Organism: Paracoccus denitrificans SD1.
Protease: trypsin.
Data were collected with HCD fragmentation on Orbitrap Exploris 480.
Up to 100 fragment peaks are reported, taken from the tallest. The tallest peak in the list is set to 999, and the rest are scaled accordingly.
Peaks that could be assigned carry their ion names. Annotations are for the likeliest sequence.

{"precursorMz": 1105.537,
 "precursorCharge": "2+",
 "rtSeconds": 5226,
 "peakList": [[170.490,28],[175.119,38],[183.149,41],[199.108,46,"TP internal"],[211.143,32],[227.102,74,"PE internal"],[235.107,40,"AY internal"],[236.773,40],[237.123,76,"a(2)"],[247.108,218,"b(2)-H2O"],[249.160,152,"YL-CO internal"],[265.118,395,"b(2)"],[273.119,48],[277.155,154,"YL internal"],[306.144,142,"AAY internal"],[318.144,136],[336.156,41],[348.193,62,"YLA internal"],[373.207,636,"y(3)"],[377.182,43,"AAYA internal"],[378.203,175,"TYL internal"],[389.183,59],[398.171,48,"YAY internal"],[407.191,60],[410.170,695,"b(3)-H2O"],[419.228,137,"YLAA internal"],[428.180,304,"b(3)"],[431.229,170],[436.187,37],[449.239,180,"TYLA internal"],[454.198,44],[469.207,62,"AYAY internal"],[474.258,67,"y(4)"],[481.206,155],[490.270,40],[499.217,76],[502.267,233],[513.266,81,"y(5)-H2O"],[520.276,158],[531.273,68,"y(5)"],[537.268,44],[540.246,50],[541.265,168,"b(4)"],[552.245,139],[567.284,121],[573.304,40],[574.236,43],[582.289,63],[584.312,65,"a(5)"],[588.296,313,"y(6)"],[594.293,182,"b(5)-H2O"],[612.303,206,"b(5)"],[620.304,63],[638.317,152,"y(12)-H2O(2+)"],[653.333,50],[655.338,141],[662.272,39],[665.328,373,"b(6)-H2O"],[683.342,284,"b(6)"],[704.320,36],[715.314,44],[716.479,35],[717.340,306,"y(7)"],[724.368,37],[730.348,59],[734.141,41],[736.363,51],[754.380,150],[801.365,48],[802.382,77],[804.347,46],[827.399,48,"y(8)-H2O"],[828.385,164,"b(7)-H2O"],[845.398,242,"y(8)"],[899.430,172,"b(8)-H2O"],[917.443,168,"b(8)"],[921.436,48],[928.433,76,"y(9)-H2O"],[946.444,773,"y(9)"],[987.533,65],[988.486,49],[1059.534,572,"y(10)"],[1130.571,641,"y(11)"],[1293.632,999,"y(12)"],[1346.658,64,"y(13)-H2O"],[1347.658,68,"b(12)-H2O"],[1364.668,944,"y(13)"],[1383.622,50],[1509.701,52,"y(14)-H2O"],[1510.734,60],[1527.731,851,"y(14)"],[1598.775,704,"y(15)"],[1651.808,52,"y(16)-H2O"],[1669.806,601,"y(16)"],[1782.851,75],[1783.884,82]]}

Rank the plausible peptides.
1. YTYLAAYAYALTQEGGTPEK	very strong

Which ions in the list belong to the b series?
b2, b3, b4, b5, b6 and b8.

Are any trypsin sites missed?
No missed sites.

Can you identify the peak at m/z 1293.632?
The annotation at m/z 1293.632 is y(12), which stands for the last 12 residues (YALTQEGGTPEK), charge 1+.

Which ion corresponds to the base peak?
The ion observed at m/z 1293.632 is y(12). It represents the last 12 residues (YALTQEGGTPEK), charge 1+.